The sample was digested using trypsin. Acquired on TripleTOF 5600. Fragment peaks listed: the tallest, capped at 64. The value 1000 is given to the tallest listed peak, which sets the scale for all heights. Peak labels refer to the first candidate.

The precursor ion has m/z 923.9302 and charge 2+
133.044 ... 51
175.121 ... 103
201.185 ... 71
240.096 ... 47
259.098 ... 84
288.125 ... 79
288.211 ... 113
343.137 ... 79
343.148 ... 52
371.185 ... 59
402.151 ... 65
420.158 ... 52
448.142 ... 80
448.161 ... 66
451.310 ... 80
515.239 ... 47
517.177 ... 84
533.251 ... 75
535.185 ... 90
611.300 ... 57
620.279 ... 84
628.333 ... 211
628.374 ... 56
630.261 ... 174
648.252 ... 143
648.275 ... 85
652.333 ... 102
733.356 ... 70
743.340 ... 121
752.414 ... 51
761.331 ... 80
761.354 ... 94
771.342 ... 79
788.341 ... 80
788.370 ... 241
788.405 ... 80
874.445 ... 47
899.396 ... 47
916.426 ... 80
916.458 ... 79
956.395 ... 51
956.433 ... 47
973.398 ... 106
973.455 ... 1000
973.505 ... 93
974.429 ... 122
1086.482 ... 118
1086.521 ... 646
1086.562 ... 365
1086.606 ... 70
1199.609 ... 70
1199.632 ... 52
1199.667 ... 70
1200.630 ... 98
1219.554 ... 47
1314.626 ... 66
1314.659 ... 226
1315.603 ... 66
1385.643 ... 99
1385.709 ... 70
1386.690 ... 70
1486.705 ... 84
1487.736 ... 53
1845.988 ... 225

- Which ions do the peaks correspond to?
  * 973.455 = y8
* 1086.521 = y9
* 788.370 = y6
* 1314.659 = y11
* 628.333 = y5
* 630.261 = b6-H2O
* 743.340 = b7-H2O
* 288.211 = y2
* 175.121 = y1
* 1200.630 = y10 isotope
* 761.354 = b7
* 648.275 = b6
* 1486.705 = y13
* 620.279 = a6
* 916.426 = y7
* 288.125 = TAD internal
* 771.342 = y6-NH3
* 533.251 = b5
* 1199.609 = y10
* 1385.709 = y12
* 1386.690 = y12 isotope
* 733.356 = a7
* 611.300 = y5-NH3
* 420.158 = SC[+57.0215]TA internal
* 343.148 = b3-H2O
* 133.044 = imm C(cam)
* 1219.554 = b11
* 515.239 = b5-H2O
* 874.445 = b8
* 956.433 = y8-NH3
* 899.396 = y7-NH3

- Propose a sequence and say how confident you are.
  ISC[+57.0215]TADIIGQC[+57.0215]PNELR, 99%

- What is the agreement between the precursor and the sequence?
  Theoretical m/z = 923.9429, thus error = -13.8 ppm.